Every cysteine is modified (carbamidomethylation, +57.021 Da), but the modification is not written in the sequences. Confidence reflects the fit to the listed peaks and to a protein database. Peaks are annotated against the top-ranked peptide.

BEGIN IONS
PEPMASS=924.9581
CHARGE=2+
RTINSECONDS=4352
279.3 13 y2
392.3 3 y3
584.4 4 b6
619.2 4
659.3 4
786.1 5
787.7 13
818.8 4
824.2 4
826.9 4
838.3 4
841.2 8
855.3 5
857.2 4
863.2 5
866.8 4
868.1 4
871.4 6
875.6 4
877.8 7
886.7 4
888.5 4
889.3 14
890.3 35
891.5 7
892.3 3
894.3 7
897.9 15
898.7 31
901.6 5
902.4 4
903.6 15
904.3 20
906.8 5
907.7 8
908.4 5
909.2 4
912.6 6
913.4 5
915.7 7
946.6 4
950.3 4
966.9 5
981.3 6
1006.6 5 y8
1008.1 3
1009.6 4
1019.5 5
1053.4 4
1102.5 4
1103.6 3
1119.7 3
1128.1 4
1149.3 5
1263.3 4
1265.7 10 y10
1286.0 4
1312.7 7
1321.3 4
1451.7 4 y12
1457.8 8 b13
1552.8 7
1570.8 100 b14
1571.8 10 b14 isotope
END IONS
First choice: GQVLSVCVEEENIIPY - 75%

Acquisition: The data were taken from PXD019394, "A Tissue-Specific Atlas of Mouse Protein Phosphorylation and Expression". Derived from Mus musculus. Proteolytic enzyme: trypsin. Peptides were fragmented with CID and the spectra were recorded on LTQ Orbitrap. Expect fragment mass errors of up to 0.5 m/z.